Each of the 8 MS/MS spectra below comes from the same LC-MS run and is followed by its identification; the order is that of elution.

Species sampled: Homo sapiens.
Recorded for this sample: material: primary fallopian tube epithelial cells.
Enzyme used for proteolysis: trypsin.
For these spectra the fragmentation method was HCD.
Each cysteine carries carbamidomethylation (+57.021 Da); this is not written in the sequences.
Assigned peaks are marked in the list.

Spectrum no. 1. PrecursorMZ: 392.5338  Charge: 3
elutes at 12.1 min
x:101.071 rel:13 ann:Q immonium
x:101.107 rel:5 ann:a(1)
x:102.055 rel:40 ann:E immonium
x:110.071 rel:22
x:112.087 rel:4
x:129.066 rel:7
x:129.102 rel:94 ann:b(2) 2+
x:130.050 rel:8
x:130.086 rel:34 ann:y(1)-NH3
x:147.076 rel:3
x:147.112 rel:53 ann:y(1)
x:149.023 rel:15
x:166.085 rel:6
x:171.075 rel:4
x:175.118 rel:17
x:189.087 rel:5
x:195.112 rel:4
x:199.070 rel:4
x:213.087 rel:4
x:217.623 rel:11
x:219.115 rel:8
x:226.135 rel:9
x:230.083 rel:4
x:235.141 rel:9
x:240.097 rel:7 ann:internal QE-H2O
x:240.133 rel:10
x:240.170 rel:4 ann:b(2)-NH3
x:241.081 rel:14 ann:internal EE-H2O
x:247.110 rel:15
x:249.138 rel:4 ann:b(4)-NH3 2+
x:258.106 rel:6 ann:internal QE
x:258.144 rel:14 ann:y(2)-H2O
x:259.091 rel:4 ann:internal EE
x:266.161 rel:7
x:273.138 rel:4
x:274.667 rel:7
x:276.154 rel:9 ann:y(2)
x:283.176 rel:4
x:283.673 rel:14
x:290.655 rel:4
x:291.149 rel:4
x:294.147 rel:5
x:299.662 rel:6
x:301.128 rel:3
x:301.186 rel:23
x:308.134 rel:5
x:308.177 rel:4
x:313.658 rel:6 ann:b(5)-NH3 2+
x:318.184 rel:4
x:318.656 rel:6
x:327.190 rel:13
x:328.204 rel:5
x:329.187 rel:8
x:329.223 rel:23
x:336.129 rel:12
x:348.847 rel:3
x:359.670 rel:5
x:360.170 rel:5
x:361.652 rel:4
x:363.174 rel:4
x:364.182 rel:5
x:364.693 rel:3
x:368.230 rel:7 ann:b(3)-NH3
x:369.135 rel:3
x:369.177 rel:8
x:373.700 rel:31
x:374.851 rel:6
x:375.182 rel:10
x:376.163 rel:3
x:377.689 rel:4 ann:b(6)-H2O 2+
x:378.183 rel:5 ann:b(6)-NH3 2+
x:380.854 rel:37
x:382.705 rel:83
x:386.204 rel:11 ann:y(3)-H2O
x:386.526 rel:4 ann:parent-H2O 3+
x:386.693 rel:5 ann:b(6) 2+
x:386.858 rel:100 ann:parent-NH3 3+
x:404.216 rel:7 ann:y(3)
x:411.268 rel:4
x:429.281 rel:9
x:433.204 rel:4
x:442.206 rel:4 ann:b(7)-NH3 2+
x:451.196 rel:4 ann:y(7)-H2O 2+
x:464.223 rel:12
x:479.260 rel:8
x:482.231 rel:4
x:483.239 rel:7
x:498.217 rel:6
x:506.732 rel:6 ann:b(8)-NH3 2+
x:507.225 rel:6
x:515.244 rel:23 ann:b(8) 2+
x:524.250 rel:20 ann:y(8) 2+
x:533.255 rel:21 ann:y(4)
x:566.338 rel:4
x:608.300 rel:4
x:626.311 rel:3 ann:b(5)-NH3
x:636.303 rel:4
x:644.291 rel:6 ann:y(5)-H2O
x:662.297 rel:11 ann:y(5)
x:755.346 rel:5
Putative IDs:
#1 KKQEEEQEK: 0.99

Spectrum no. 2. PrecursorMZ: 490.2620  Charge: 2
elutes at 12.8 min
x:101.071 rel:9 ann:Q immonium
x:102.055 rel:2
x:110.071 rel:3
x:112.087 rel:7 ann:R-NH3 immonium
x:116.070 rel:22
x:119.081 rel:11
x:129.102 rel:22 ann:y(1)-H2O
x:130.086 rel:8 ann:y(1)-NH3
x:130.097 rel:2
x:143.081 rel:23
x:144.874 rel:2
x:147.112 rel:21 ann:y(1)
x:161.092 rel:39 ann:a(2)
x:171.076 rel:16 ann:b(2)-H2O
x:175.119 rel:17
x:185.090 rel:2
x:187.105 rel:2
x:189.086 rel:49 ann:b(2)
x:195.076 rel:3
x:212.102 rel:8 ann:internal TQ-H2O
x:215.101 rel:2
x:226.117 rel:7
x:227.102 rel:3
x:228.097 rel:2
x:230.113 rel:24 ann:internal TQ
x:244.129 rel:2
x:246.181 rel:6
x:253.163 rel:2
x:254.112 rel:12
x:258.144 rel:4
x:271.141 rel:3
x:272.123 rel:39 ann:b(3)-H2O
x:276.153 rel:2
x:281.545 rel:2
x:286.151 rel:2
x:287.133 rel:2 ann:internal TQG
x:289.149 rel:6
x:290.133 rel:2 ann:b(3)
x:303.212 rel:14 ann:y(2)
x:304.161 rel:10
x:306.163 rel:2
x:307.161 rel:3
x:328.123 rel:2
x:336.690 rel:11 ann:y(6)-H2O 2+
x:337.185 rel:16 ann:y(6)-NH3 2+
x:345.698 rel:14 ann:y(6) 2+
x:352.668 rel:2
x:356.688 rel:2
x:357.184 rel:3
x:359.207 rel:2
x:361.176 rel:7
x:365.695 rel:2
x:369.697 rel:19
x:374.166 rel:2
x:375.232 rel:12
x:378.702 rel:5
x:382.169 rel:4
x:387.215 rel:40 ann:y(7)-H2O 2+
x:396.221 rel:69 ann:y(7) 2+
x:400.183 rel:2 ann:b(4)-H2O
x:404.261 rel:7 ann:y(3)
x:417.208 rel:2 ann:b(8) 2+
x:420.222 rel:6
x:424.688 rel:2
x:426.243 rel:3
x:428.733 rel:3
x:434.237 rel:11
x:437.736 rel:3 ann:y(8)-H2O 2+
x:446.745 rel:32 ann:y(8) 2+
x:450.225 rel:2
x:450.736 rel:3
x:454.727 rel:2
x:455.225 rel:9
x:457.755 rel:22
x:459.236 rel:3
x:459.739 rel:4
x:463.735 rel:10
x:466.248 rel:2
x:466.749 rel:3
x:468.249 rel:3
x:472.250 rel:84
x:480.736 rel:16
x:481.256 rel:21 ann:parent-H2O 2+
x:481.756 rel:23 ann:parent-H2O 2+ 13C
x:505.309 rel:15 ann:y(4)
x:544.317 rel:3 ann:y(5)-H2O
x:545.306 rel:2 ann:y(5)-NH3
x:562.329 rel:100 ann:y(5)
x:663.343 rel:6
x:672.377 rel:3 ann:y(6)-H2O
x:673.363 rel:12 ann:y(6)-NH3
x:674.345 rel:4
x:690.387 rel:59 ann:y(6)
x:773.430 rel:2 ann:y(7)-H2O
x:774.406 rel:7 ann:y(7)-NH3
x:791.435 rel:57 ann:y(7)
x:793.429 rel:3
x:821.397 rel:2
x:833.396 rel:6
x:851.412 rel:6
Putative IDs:
#1 STTQGTTRK: 0.99

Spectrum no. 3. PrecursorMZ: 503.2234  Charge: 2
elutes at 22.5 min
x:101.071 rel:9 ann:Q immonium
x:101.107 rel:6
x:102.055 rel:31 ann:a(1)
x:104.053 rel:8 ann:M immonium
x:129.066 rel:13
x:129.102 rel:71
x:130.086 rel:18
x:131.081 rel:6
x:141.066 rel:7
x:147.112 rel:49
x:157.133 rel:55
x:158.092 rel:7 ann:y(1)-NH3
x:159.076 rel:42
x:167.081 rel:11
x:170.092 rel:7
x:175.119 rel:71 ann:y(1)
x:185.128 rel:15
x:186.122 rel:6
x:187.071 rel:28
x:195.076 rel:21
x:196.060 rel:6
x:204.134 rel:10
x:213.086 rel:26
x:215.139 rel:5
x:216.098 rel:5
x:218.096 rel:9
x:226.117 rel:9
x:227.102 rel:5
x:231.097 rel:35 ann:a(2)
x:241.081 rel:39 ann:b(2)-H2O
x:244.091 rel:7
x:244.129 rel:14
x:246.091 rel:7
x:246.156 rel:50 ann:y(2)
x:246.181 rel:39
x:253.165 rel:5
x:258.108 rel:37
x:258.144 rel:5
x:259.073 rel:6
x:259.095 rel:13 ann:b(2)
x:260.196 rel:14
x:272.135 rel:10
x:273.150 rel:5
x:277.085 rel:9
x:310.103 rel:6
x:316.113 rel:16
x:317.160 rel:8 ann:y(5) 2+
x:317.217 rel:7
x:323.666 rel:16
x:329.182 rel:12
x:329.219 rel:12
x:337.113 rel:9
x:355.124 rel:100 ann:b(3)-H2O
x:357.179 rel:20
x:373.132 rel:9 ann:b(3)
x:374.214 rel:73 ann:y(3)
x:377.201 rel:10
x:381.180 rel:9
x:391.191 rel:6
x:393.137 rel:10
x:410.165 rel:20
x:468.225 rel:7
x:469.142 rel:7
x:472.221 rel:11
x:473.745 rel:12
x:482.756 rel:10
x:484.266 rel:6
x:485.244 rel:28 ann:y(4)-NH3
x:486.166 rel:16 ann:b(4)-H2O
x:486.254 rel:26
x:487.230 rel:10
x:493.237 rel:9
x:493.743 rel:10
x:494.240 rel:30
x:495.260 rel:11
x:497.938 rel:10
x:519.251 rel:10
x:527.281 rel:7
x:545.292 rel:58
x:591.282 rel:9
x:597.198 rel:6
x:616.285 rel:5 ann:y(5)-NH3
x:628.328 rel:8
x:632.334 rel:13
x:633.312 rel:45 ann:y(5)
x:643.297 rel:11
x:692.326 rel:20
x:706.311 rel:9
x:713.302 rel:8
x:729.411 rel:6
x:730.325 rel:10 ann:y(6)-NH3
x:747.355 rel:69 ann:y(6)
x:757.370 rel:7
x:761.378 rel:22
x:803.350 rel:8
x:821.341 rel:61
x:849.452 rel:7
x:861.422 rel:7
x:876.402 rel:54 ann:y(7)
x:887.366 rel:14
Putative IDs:
#1 EENMQQAR: 0.99

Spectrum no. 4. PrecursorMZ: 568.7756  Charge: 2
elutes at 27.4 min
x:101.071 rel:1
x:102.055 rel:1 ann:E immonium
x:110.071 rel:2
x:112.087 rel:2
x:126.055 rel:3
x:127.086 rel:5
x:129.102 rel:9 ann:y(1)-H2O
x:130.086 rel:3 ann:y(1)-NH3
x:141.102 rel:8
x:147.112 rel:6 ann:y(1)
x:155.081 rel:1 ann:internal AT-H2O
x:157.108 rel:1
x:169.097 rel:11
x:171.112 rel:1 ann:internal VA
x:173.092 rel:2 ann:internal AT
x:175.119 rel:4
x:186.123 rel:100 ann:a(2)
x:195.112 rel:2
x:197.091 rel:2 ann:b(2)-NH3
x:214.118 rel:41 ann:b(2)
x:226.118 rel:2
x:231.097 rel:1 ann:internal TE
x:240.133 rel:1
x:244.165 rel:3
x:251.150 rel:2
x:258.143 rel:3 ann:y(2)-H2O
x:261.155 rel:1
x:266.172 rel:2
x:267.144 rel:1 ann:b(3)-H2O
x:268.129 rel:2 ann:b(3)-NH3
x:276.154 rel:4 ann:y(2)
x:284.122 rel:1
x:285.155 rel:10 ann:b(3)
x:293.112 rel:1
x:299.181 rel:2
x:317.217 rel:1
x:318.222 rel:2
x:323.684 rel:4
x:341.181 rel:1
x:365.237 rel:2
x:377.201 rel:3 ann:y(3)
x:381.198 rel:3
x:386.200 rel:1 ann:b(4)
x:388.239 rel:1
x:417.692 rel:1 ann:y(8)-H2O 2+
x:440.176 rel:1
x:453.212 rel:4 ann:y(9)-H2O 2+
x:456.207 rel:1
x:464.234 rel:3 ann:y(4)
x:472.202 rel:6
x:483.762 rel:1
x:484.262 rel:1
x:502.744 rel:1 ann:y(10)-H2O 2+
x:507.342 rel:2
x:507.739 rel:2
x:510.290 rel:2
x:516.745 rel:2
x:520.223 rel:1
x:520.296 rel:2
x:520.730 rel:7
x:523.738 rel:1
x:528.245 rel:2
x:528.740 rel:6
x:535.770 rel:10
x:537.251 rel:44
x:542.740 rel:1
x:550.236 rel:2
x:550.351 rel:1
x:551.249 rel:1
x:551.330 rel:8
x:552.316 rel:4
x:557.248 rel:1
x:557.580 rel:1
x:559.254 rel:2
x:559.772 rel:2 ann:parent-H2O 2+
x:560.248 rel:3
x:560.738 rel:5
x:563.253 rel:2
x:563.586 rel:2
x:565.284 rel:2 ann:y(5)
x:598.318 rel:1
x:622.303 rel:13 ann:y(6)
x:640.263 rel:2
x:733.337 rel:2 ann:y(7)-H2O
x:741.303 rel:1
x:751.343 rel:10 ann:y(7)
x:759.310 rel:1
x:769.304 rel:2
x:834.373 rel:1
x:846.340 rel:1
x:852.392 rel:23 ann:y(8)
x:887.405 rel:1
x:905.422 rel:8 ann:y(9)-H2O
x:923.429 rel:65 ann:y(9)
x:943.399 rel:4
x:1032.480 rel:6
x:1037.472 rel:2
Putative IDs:
#1 NVATEGTSTQ[Deamidated]K: 0.99

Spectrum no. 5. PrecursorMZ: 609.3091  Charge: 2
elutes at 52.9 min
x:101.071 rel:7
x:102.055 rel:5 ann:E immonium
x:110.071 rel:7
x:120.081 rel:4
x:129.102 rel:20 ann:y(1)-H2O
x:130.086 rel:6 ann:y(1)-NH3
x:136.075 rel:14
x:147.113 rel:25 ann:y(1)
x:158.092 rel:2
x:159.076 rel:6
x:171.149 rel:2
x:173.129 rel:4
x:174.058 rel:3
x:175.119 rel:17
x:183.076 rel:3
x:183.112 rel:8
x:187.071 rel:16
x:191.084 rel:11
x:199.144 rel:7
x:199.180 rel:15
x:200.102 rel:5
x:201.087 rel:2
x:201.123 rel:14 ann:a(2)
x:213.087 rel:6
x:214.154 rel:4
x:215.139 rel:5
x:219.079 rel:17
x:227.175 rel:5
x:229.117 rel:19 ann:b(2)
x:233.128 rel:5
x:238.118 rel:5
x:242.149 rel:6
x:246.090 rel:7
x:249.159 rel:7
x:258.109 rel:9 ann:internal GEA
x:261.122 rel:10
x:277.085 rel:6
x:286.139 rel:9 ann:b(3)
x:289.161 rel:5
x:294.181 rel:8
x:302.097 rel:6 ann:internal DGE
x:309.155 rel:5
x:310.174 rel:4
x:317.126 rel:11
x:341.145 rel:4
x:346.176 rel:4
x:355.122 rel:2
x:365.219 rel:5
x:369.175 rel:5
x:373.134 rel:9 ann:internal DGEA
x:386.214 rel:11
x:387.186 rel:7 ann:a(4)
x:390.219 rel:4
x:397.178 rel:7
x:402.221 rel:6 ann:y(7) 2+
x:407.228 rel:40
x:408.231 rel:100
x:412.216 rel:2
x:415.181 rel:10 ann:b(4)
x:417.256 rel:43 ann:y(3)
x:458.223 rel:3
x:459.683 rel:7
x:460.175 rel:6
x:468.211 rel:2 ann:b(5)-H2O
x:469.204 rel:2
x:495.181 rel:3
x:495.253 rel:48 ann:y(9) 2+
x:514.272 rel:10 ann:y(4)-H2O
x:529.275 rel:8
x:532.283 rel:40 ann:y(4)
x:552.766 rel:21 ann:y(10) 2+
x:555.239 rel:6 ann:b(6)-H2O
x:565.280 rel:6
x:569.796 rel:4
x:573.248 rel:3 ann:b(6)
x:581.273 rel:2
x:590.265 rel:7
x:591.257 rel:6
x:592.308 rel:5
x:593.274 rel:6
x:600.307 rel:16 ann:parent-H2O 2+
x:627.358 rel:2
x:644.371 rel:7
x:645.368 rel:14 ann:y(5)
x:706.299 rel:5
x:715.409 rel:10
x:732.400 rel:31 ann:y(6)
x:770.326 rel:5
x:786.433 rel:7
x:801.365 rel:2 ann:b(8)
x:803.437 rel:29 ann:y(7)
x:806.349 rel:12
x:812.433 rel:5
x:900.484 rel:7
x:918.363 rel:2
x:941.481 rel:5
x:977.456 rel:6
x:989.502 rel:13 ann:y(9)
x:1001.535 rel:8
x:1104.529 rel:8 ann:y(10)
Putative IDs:
#1 LDGEASIN[Deamidated]NRK: 0.99

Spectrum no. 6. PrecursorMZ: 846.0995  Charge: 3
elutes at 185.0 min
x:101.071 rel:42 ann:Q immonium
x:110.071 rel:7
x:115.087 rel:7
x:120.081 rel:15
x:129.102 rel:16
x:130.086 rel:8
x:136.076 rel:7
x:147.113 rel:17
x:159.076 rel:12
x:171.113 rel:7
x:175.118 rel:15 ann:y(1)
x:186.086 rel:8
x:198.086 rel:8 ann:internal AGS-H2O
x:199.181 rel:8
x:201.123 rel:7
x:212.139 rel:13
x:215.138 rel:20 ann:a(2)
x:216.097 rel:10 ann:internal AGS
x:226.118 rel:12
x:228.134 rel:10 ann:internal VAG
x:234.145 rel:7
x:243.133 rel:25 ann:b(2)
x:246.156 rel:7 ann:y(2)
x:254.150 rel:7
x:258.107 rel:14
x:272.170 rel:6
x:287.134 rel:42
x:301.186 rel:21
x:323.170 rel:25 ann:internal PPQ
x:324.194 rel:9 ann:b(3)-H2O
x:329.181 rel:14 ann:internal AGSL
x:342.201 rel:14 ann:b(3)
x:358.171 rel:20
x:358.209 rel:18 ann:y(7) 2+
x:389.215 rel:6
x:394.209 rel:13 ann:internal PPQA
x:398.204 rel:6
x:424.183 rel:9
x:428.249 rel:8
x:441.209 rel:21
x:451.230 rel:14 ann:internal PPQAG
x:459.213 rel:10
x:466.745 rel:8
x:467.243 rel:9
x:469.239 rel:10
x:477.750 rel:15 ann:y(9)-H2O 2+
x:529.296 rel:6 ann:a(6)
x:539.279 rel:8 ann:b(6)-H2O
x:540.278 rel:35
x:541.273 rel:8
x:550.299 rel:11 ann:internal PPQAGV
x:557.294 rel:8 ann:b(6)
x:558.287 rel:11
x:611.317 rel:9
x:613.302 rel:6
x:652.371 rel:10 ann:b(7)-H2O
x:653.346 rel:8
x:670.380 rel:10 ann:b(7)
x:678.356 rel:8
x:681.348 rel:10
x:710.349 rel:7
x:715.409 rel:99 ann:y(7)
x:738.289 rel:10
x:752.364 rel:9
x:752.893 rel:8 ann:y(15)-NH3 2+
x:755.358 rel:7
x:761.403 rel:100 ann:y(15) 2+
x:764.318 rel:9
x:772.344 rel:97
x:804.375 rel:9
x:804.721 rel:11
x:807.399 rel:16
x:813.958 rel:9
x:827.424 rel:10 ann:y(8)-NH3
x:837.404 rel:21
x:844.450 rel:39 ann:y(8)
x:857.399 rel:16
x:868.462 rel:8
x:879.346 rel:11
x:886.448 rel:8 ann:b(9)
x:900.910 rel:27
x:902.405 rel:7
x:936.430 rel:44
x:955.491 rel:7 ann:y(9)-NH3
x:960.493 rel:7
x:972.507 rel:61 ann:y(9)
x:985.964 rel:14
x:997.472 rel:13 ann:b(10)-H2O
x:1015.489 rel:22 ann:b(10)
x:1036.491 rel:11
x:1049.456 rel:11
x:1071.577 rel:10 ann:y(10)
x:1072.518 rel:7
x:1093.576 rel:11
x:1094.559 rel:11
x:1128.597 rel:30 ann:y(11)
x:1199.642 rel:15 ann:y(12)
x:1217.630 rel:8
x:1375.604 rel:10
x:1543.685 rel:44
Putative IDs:
#1 EIVAGSLSEEPPQAGVQEPTATVAR: 0.99

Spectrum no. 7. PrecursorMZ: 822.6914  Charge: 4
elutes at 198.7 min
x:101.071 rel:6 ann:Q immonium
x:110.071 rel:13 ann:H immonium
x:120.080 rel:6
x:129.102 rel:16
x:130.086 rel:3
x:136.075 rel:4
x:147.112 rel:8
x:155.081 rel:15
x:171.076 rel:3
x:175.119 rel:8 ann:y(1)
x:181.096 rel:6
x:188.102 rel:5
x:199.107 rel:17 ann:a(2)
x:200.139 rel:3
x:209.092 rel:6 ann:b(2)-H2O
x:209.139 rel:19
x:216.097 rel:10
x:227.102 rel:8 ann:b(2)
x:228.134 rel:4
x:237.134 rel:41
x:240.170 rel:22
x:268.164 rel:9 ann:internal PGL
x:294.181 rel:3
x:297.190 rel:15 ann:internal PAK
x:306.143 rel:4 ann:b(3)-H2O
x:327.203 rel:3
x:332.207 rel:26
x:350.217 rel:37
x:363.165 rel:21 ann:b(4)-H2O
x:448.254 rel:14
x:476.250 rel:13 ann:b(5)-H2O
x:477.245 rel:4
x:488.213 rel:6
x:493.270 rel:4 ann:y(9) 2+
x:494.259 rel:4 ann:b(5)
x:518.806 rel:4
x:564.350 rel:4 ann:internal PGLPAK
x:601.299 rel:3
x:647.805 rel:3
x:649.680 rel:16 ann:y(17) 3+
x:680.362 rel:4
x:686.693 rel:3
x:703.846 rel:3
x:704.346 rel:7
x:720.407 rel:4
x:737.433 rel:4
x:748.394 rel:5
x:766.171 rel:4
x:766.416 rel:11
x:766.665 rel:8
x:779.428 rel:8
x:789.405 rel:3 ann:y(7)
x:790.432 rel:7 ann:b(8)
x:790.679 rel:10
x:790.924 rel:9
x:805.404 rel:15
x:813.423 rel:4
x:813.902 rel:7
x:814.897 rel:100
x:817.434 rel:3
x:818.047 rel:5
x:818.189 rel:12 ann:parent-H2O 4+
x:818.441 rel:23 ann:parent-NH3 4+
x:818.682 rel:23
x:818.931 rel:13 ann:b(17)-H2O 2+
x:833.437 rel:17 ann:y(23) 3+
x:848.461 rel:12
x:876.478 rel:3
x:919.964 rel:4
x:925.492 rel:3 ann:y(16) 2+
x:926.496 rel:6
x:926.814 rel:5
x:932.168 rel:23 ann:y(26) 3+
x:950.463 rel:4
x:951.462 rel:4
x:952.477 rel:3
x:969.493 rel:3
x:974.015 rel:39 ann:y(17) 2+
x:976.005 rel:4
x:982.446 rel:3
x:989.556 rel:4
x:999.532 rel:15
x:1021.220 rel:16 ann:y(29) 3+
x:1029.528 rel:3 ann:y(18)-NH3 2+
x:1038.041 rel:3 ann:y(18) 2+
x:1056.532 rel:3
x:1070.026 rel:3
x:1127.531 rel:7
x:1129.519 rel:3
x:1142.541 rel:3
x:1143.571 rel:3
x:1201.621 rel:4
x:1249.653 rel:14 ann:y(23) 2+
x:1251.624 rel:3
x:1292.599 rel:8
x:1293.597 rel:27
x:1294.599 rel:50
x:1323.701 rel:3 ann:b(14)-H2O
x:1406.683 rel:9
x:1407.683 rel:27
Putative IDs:
#1 EPPGLPAKPPASAQPTDELLRHPVTGEVVER: 0.90

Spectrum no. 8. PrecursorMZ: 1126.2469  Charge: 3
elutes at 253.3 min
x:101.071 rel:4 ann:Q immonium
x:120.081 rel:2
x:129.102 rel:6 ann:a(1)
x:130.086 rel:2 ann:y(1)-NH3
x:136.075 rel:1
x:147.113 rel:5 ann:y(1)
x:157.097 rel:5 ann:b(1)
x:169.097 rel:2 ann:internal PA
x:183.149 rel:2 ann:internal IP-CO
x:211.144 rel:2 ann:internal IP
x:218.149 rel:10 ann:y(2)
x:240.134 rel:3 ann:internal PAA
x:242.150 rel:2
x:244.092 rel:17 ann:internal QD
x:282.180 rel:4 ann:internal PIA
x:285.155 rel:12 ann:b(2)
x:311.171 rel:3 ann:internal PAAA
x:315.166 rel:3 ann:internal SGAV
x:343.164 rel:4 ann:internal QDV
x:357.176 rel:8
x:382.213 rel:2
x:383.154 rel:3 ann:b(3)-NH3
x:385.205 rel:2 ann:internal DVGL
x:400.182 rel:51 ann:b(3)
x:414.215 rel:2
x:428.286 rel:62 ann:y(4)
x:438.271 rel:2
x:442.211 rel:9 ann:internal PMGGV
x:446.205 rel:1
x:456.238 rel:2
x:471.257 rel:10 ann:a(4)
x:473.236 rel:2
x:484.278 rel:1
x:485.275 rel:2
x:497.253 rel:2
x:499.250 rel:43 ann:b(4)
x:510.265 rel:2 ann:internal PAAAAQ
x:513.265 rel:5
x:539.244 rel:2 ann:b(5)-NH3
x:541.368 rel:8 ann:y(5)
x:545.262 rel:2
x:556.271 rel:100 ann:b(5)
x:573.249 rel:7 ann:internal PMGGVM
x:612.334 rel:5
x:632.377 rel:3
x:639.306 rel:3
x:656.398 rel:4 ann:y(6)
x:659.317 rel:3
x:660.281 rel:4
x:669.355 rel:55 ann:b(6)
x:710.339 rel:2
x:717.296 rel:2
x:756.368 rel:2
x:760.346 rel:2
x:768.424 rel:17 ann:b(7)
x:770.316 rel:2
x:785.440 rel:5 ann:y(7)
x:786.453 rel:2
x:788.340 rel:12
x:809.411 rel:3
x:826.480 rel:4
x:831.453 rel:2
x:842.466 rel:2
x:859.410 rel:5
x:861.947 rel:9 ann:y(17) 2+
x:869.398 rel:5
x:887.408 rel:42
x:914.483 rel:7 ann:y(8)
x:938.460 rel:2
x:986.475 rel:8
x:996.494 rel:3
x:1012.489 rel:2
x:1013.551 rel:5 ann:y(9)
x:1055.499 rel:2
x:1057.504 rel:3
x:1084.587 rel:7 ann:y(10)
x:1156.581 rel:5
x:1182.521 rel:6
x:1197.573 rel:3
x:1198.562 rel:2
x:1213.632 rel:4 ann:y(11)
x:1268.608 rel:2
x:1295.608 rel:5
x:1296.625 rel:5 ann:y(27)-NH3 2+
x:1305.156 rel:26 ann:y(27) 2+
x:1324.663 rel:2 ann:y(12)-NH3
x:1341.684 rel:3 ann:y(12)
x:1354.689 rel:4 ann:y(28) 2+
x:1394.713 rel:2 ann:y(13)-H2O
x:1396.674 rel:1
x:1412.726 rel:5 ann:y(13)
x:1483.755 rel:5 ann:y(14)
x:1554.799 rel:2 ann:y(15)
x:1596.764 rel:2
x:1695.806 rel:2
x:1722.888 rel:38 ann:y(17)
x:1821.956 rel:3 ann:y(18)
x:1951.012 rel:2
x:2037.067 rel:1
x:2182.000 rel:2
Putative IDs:
#1 [Carbamyl]-IQDVGLVPMGGVMSGAVPAAAAQEAVEEDIPIAK: 0.99